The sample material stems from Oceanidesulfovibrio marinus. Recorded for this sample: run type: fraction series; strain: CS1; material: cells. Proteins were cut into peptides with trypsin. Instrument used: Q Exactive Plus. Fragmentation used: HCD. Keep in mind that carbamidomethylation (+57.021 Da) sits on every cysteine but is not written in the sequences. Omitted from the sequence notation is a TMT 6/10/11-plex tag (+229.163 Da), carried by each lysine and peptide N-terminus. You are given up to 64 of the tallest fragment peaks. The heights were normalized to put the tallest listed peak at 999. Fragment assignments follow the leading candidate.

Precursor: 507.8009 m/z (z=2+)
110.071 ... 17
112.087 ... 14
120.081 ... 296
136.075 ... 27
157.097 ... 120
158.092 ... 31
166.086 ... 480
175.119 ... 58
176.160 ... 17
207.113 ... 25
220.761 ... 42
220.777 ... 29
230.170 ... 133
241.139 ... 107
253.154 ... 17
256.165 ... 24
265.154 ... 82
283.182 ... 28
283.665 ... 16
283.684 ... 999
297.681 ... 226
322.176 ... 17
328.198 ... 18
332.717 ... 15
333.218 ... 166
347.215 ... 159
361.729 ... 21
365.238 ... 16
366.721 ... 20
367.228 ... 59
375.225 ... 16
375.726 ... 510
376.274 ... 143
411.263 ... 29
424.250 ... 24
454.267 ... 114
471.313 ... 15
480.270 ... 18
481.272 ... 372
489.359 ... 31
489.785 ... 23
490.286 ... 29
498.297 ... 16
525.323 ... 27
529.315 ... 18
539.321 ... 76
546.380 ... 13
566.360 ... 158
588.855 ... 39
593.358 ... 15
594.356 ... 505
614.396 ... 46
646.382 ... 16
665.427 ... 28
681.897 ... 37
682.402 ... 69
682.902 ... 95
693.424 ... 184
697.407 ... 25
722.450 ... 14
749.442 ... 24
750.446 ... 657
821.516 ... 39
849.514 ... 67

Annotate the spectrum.
166.086 y1, 265.154 y2, 322.176 y3, 367.228 b1, 424.250 b2, 481.272 b3, 594.356 b4, 297.681 b4^2, 693.424 b5, 347.215 b5^2, 750.446 b6, 375.726 b6^2, 849.514 b7, 366.721 b6-H2O^2, 566.360 a4, 665.427 a5, 722.450 a6, 821.516 a7, 157.097 VG internal, 256.165 VGV internal, 110.071 imm H, 120.081 imm F, 230.170 whole tag

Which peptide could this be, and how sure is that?
HGGIVGVF [secure]

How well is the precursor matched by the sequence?
The calculated m/z comes out at 507.8003, for an error of +1.1 ppm.

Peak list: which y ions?
y1, y2 and y3.

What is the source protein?
Dissimilatory-type sulfite reductase subunit alpha (dsrA, A0A6P1ZMT0), residues 67 to 74.

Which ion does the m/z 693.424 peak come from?
The signal at m/z 693.424 corresponds to b5, namely the first 5 residues (HGGIV), charge 1+.